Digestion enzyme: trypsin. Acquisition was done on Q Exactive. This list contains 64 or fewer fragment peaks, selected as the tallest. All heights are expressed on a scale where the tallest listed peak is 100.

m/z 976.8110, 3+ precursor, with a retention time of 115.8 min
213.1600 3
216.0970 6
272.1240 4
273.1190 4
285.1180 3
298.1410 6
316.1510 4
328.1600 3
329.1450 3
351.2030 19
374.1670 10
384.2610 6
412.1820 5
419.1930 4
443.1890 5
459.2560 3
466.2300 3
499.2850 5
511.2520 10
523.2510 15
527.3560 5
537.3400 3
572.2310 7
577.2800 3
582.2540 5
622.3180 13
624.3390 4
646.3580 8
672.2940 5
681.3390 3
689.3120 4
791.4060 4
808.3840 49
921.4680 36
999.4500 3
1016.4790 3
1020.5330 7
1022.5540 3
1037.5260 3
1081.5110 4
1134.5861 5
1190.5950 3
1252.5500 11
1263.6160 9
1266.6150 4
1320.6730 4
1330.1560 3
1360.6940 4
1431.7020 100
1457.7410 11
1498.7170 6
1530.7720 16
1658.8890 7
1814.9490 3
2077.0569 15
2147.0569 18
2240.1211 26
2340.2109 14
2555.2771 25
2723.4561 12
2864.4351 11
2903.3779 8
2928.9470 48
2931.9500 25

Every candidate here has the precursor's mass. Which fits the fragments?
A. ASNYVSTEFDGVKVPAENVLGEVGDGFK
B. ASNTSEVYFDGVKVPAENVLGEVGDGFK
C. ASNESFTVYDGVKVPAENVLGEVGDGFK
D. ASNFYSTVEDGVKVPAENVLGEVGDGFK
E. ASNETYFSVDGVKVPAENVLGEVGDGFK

B, that is, ASNTSEVYFDGVKVPAENVLGEVGDGFK. b and y ions matched in the spectrum: 16 for A, 20 for B, 15 for C, 15 for D and 15 for E.

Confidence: very strong
What each peak is: 351.2030 = y3, 466.2300 = y4, 523.2510 = y5, 622.3180 = y6, 808.3840 = y8, 921.4680 = y9, 1020.5330 = y10, 1134.5861 = y11, 1263.6160 = y12, 1431.7020 = y14, 1530.7720 = y15, 1658.8890 = y16, 1814.9490 = y18, 2077.0569 = y20, 2240.1211 = y21, 2555.2771 = y24, 273.1190 = b3, 374.1670 = b4, 689.3120 = b7, 999.4500 = b9, 443.1890 = b5-H2O, 572.2310 = b6-H2O, 672.2940 = b7-NH3, 1252.5500 = b12-H2O, 213.1600 = internal-VL, 216.0970 = internal-NT, 272.1240 = internal-DGV, 298.1410 = internal-PAE, 316.1510 = internal-SEV, 329.1450 = internal-VGDG, 384.2610 = internal-GVKV, 412.1820 = internal-PAEN, 419.1930 = internal-FDGV, 511.2520 = internal-PAENV, 624.3390 = internal-PAENVL